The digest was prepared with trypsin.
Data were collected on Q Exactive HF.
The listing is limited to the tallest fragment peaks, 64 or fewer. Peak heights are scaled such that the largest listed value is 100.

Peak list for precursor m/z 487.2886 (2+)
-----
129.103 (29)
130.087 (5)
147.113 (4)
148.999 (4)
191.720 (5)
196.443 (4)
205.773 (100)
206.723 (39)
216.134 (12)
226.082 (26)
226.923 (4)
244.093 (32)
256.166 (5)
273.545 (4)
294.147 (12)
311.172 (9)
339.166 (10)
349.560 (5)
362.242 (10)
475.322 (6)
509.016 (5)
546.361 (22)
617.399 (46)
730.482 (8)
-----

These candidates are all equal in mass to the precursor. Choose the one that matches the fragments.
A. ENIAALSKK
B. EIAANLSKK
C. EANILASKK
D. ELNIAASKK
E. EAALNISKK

ENIAALSKK, labeled A. Matched ions (b and y): 7 for A, 3 for B, 3 for C, 3 for D and 3 for E.

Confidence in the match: 0.99
Assignments: 617.399 [y6], 244.093 [b2], 129.103 [y1-H2O], 226.082 [b2-H2O], 546.361 [y5], 216.134 [int. SK], 362.242 [y3], 339.166 [b3-H2O], 730.482 [y7], 475.322 [y4], 256.166 [int. IAA], 130.087 [y1-NH3], 147.113 [y1]